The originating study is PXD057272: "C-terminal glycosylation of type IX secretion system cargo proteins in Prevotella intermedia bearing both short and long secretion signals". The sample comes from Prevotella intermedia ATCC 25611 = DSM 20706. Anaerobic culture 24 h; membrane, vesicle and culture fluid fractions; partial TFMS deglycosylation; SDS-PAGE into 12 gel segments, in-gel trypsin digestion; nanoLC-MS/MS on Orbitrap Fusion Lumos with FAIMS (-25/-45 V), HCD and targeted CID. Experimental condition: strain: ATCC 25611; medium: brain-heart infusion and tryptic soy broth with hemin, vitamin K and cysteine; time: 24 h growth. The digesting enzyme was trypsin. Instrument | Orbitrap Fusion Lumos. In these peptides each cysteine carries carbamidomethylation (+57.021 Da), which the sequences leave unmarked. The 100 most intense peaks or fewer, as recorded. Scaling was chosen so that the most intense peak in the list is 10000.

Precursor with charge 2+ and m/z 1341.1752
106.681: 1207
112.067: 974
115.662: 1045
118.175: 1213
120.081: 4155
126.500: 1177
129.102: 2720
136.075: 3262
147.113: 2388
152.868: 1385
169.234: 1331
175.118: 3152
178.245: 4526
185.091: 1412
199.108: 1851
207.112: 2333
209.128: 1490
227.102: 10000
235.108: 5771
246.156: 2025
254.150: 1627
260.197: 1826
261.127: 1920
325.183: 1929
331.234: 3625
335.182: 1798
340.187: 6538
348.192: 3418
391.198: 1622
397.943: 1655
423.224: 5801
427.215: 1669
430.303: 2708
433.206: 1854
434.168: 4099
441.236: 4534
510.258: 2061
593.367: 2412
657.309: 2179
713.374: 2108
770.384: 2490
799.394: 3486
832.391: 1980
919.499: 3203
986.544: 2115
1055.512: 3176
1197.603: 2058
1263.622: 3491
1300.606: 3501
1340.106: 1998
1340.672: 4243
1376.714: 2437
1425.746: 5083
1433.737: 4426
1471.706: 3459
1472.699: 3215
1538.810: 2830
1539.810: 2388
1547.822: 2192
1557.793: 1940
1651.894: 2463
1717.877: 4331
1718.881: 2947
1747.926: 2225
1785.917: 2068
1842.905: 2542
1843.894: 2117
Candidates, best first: {"FSPELTAAFGNLGIESQYYYVAIK": "probable, 90%"}
Mods: none | Elemental formula: C127H185N27O37 | Theoretical neutral mass: 2680.3425 Da | Mass error: -2.5 ppm | Matched intensity: 36% | Bond coverage: 11 of 23 | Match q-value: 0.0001 | Measured neutral mass: 2680.336 Da | Residues the ladder does not order: F1-S2, P3-F9, G10-L12, E15-Q17
Annotated peaks: 120.081 is imm(F), 129.102 is y1-H2O, 136.075 is imm(Y), 147.113 is y1, 207.112 is a2, 235.108 is b2, 260.197 is y2, 331.234 is y3, 340.187 is internal PEL, 391.198 is internal TAAF, 430.303 is y4, 441.236 is internal PELT, 593.367 is y5, 799.394 is b8-H2O, 919.499 is y7, 1263.622 is y10, 1376.714 is y11, 1433.737 is y12, 1717.877 is y15, 1718.881 is y15 isotope